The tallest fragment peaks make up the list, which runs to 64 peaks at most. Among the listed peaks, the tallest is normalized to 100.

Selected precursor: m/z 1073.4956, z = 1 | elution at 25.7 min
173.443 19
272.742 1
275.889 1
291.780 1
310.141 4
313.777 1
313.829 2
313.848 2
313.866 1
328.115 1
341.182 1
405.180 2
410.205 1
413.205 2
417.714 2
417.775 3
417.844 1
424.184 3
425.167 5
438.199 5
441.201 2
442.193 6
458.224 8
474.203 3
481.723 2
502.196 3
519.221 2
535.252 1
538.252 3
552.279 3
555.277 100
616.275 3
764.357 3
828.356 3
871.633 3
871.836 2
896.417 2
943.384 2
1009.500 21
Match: KEM[Oxidation]NPPDNI
P(correct): 99%
Next best: none
Chemical formula: C44H72N12O17S
Calculated monoisotopic mass: 1072.4859 Da
Explained intensity: 69%
Bonds covered: 4 of 8
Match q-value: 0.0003
Protein match: Interleukin-18 (IL18, Q14116)
Location: 120-128
Observed mass: 1072.488 Da
What each peak is: 310.141 = int PPD, 341.182 = b3-CH4SO+, 405.180 = b3+, 424.184 = int NPPD, 441.201 = y4-NH3+, 458.224 = y4+, 502.196 = b4-NH3+, 519.221 = b4+, 538.252 = y5-NH3+, 552.279 = b5-CH4SO+, 555.277 = y5+, 616.275 = b5+, 764.357 = b7-CH4SO+, 828.356 = b7+, 1009.500 = p-CH4SO+

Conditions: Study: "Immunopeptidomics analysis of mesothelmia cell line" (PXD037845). The sample was taken from Homo sapiens. Sample preparation did not include digestion with a protease. What were the spectra measured on? Orbitrap Fusion.